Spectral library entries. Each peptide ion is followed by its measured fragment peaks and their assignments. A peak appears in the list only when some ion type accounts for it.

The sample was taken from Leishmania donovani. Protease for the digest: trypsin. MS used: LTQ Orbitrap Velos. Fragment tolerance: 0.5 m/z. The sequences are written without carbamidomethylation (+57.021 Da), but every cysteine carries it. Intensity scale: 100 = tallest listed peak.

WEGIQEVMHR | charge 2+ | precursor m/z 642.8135
288.08 66 a2
295.14 16 y2-NH3
312.16 16 y2
316.10 34 b2
373.23 15 b3
443.13 50 y3
458.25 41 a4
486.08 12 b4
542.27 35 y4
671.39 36 y5
743.41 14 b6
799.44 99 y6
814.36 10 a7
956.49 13 b8-NH3
969.45 100 y8
How sure: high, 99%

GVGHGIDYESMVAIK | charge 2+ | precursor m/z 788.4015
260.26 16 y2
323.21 14 a4
351.18 16 b4
408.21 12 b5
493.31 17 a6
521.30 23 b6
623.44 16 b12^2
636.34 39 b7
648.46 11 y6
706.38 34 b14-H2O^2
710.39 17 y13^2
928.45 33 b9
940.55 39 y8
1055.47 56 y9
1146.50 19 b11
1168.66 25 y10
1225.72 100 y11
1245.61 16 b12
1298.58 19 b13-H2O
1316.62 22 b13
How sure: high, 99%

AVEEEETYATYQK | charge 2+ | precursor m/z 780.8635
421.23 17 y3-NH3
438.36 14 y3
539.38 100 y4
610.34 64 y5
687.40 27 b6
745.44 23 y12^2
874.47 44 y7
933.37 39 b8-H2O
951.48 25 b8
1004.48 27 b9-H2O
1022.46 54 b9
1123.51 35 b10
1261.65 51 y10
1396.68 12 b12-H2O
How sure: high, 99%

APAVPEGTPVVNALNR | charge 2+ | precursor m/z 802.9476
240.03 6 b3
311.21 12 a4
339.17 15 b4
385.16 2 y3-NH3
473.38 2 y4
634.15 3 y12^2
669.29 2 y6-NH3
686.38 3 y6
705.34 5 b8-H2O
723.19 3 b8
882.56 20 y8
1040.65 12 y10
1266.64 100 y12
1436.86 2 y14
How sure: high, 99%

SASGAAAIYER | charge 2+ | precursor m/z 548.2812
175.07 12 y1
228.04 23 b3-H2O
246.19 11 b3
285.08 21 b4-H2O
304.20 21 y2
356.19 46 b5-H2O
374.18 28 b5
445.23 25 b6
467.16 97 y3
498.30 35 b7-H2O
516.20 19 b7
580.32 70 y4
611.35 20 b8-H2O
629.19 44 b8
651.36 80 y5
722.38 100 y6
793.38 18 y7
850.41 45 y8
920.48 16 y9-NH3
937.48 54 y9
How sure: high, 99%